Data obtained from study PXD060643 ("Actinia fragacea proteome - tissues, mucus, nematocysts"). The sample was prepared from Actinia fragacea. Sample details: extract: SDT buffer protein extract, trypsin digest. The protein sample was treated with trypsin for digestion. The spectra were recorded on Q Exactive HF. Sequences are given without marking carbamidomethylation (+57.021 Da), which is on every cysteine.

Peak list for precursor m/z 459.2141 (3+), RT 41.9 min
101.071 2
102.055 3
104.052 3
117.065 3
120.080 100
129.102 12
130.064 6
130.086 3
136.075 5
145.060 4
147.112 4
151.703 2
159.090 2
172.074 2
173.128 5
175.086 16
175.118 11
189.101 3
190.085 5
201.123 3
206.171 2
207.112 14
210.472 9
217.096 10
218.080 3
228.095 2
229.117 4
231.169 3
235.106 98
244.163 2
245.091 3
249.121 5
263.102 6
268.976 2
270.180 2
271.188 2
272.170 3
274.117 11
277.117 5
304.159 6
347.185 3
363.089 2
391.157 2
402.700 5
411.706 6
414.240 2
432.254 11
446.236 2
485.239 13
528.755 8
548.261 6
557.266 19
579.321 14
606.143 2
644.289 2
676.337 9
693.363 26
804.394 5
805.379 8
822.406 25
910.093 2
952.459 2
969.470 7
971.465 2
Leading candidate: DFGSFENFKER 99%
PTMs: none
Formula: C62H86N16O20
Calculated mass: 1374.6204 Da
Precursor error: +0.0 ppm
Intensity explained: 73%
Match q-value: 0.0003
Protein match: Superoxide dismutase (LOC116292528, A0A6P8HSS1)
Residues: 126-136
Residues whose order the peaks leave open: D1-F2
Marked peaks:
101.071 2 none
102.055 3 imm(E)
104.052 3 none
117.065 3 internal GS-CO
120.080 100 imm(F)
129.102 12 none
130.064 6 none
130.086 3 none
136.075 5 none
145.060 4 internal GS
147.112 4 none
151.703 2 none
159.090 2 none
172.074 2 none
173.128 5 none
175.086 16 none
175.118 11 y1
189.101 3 none
190.085 5 none
201.123 3 none
206.171 2 none
207.112 14 none
210.472 9 none
217.096 10 none
218.080 3 none
228.095 2 none
229.117 4 none
231.169 3 none
235.106 98 a2
244.163 2 none
245.091 3 b2-H2O
249.121 5 internal FE-CO
263.102 6 b2
268.976 2 none
270.180 2 none
271.188 2 none
272.170 3 none
274.117 11 none
277.117 5 internal FE
304.159 6 y2
347.185 3 y5^2+
363.089 2 none
391.157 2 internal FEN
402.700 5 y6-H2O^2+
411.706 6 y6^2+
414.240 2 y3-H2O
432.254 11 y3
446.236 2 none
485.239 13 y7^2+
528.755 8 y8^2+
548.261 6 y9-H2O^2+
557.266 19 y9^2+
579.321 14 y4
606.143 2 none
644.289 2 none
676.337 9 y5-NH3
693.363 26 y5
804.394 5 y6-H2O
805.379 8 y6-NH3
822.406 25 y6
910.093 2 none
952.459 2 none
969.470 7 y7
971.465 2 none